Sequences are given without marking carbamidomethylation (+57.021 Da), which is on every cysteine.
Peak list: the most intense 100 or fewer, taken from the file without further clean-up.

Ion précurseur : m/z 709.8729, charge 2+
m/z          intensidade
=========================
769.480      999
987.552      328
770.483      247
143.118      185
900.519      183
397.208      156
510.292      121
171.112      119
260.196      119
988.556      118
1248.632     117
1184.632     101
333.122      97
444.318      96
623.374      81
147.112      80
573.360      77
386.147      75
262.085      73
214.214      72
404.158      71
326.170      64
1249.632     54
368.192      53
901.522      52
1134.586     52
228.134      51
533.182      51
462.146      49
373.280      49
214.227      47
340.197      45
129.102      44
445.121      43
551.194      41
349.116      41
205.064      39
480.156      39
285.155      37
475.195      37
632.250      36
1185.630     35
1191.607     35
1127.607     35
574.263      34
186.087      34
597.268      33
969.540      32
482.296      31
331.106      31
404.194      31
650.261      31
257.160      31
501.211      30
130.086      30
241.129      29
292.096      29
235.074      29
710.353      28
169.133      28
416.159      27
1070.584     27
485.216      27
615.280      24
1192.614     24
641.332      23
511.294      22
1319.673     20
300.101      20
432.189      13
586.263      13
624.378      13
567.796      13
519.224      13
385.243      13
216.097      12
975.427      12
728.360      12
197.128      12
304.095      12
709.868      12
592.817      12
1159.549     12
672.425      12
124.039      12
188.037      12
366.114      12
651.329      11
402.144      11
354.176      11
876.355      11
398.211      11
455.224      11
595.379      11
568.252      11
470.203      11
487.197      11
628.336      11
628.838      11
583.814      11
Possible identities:
1. VAGGM[Oxidation]SMPVEAILK | very high, 99%
Modifications: oxidation on M5
Calculated monoisotopic mass: 1417.7309 Da
Precursor mass error: +0.2 ppm
Explained intensity: 81%
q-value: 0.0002
Observed mass: 1417.731 Da
Residues the ladder does not order: none
Matched peaks: y(1)-H2O at 129.10 | y(1)-NH3 at 130.09 | a(2) at 143.12 | y(1) at 147.11 | int. PV-CO at 169.13 | b(2) at 171.11 | int. AGG at 186.09 | int. PV at 197.13 | int. GM[Oxidation] at 205.06 | b(3) at 228.13 | int. M[Oxidation]S at 235.07 | a(4) at 257.16 | y(2) at 260.20 | int. GGM[Oxidation] at 262.09 | b(4) at 285.16 | int. GM[Oxidation]S at 292.10 | int. PVE at 326.17 | int. AGGM[Oxidation] at 333.12 | int. GGM[Oxidation]S at 349.12 | int. M[Oxidation]SM at 366.11 | b(5)-CH4SO at 368.19 | y(3) at 373.28 | y(7)++ at 385.24 | int. PVEA at 397.21 | int. PVEA isotope at 398.21 | a(5) at 404.19 | b(5) at 432.19 | y(4) at 444.32 | b(6)-CH4SO at 455.22 | b(6)-H2O at 501.21 | int. PVEAI at 510.29 | int. PVEAI isotope at 511.29 | b(6) at 519.22 | y(10)++ at 567.80 | y(5) at 573.36 | b(7)-CH4SO at 586.26 | int. PVEAIL at 623.37 | int. PVEAIL isotope at 624.38 | b(7)-H2O at 632.25 | b(7) at 650.26 | y(13)-H2O++ at 651.33 | y(6) at 672.43 | precursor++ at 709.87 | y(7) at 769.48 | y(7) isotope at 770.48 | y(8) at 900.52 | y(8) isotope at 901.52 | y(9)-H2O at 969.54 | b(10) at 975.43 | y(9) at 987.55 | y(9) isotope at 988.56 | y(10)-CH4SO at 1070.58 | y(11)-CH4SO at 1127.61 | y(10) at 1134.59 | b(12) at 1159.55 | y(12)-CH4SO at 1184.63 | y(12)-CH4SO isotope at 1185.63 | y(11) at 1191.61 | y(11) isotope at 1192.61 | y(12) at 1248.63 | y(12) isotope at 1249.63 | y(13) at 1319.67

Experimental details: Sample details: organism: microbial mat metagenome (Epsilon- and Gammaproteobacteria); material: filamentous microbial biofilm; setting: shallow-water marine gas vent, about 3 m depth; extract: total protein, Laemmli buffer and urea, in-gel trypsin digest; method: label-free nanoLC-MS/MS, C18, Q Exactive HF, data-dependent acquisition. Digestion protease: trypsin.